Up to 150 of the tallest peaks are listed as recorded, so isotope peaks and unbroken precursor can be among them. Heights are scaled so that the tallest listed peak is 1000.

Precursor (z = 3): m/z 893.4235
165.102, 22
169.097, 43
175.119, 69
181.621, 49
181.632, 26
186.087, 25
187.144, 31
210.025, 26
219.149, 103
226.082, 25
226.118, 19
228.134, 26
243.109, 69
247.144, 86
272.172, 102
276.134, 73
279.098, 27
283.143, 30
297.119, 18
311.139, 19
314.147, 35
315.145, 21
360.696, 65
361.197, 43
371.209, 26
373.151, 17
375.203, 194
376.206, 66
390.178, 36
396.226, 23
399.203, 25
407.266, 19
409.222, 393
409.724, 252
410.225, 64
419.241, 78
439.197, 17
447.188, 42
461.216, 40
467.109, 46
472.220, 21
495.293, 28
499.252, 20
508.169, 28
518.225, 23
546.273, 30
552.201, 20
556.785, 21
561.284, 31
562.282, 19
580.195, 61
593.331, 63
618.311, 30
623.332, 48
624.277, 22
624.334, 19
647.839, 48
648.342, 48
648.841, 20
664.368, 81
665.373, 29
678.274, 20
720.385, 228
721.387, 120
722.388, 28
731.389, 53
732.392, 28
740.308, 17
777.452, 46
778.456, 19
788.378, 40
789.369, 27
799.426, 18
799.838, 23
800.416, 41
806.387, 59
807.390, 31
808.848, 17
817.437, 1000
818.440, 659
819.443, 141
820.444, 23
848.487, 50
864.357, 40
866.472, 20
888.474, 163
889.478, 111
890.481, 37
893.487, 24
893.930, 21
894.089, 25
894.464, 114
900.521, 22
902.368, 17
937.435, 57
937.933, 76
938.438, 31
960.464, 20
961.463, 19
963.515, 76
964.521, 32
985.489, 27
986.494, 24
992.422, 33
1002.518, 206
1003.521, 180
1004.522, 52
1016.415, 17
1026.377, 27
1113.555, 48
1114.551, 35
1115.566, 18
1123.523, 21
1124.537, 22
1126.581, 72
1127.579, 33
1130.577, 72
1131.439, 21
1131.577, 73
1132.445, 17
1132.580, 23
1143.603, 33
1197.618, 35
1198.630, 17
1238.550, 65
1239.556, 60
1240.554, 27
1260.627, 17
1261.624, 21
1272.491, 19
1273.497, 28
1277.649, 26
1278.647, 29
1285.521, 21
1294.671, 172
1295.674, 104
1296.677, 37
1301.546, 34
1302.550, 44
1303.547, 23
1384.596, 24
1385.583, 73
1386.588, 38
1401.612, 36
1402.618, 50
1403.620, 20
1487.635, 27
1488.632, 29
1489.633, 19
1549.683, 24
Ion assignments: y1 175.119, y2 272.172, y3 419.241, y5 623.332, y6 720.385, y6^2+ 360.696, y7 817.437, y7^2+ 409.222, y8 888.474, y9 1002.518, y10 1130.577, y11 1277.649, b2 247.144, b3 375.203, b4 561.284, b5 618.311, b6 731.389, b8 960.464, b9 1123.523, b10 1238.550, b11 1401.612, y7-NH3 800.416, y9-NH3 985.489, y10-NH3 1113.555, y11-NH3 1260.627, b11-NH3 1384.596, a2 219.149, internal AP 169.097, internal NA 186.087, internal VQ 228.134, internal QN 243.109, internal FQ 276.134, internal YD 279.098, internal NAP 283.143, internal YF 311.139, internal QNA 314.147, internal QW 315.145, internal FQN 390.178, internal PPGF 399.203, internal YFQ 439.197, internal FQNA 461.216, internal WGLD 472.220, internal DNYD 508.169, internal PPGFF 546.273, y6^2+ M+1 361.197, b3 M+1 376.206, y7^2+ M+1 409.724, y7^2+ M+2 410.225, b4 M+1 562.282, y5 M+1 624.334, y6 M+1 721.387, y6 M+2 722.388, b6 M+1 732.392, y7 M+1 818.440, y7 M+2 819.443, y7 M+3 820.444, y8 M+1 889.478, y8 M+2 890.481, b8 M+1 961.463, y9-NH3 M+1 986.494, y9 M+1 1003.521, y9 M+2 1004.522, y10-NH3 M+1 1114.551, y10 M+1 1131.577, y10 M+2 1132.580, b10 M+1 1239.556, b10 M+2 1240.554, y11-NH3 M+1 1261.624, y11 M+1 1278.647, b11 M+1 1402.618, b11 M+2 1403.620
Suggested sequence: FVQWGLDNYDYFQNAPPGFFPR, 0.99
Molecular formula: C130H168N30O33
Intensity explained: 68%
Bonds covered: 18 of 21
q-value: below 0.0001
Protein match: MICOS complex subunit (Apoo, A0A9J7K228)
Protein positions: 137-158
Species: Cricetulus griseus
Residues the ladder does not order: F1-V2, D7-N8, G18-F19

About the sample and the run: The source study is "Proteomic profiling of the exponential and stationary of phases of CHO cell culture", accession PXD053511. The sample derives from Cricetulus griseus. Experimental condition: strain: CHO-K1GS (non-antibody producing); material: cell pellet; medium: CD FortiCHO with 4 mM L-glutamine; treatment: cycloheximide before harvest; dose: 100 µg/ml for 5 min; time: 96 h (exponential phase). Digest: trypsin. MS/MS on Orbitrap Eclipse, fragmentation by HCD.